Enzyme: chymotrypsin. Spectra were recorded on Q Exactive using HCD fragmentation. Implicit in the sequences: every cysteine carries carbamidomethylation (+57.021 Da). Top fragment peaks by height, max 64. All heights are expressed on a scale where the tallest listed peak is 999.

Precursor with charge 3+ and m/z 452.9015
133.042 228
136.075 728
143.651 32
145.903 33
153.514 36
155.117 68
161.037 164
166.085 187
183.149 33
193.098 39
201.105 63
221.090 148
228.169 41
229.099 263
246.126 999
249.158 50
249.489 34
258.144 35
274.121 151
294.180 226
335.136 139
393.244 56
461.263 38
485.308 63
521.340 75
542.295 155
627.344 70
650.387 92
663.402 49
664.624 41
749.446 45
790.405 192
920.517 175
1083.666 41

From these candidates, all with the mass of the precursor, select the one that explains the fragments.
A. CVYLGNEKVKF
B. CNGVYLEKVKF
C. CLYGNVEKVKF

C
b and y ions matched: 5 for A, 5 for B and 9 for C.

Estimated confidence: 99%
Ions assigned:
m/z 133.042: a(1)
m/z 136.075: Imm-Y
m/z 166.085: y(1)
m/z 193.098: int(YG-CO)
m/z 221.090: int(YG)
m/z 228.169: int(KV)
m/z 246.126: a(2)
m/z 258.144: int(EK)
m/z 274.121: b(2)
m/z 294.180: y(2)
m/z 335.136: int(YGN)
m/z 393.244: y(3)
m/z 485.308: int(EKVK)
m/z 521.340: y(4)
m/z 542.295: y(9)²⁺
m/z 650.387: y(5)
m/z 749.446: y(6)
m/z 920.517: y(8)